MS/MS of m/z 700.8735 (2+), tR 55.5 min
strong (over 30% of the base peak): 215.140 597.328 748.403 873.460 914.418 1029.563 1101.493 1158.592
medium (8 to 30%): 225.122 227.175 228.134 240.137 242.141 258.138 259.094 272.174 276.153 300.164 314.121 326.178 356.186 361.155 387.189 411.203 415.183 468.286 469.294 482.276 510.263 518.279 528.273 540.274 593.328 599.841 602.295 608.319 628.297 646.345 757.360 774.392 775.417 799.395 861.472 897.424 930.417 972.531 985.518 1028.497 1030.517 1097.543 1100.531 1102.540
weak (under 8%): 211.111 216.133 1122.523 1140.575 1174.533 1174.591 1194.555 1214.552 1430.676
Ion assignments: 276.153 = y2, 518.279 = y4, 646.345 = y5, 774.392 = y6, 873.460 = y7, 972.531 = y8, 1029.563 = y9, 1158.592 = y10, 528.273 = b5, 387.189 = y3-H2O, 757.360 = y6-NH3, 1140.575 = y10-H2O, 225.122 = b2-H2O, 510.263 = b5-H2O, 215.140 = a2
Match: ELEGVVQQLEEK (0.90)
Monoisotopic mass: 1399.7195 Da | Error: +9.3 ppm | Explained intensity: 33% | Backbone bonds with an ion: 8 of 11

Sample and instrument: Sample: Oncorhynchus mykiss. Sample conditions: material: posterior intestinal mucosa; treatment: Yersinia ruckeri biotype 1 (CSF007-82) bath exposure; time: 3 days post exposure; extract: FASP tryptic digest. Digestion enzyme: trypsin. Data acquired on TripleTOF 5600.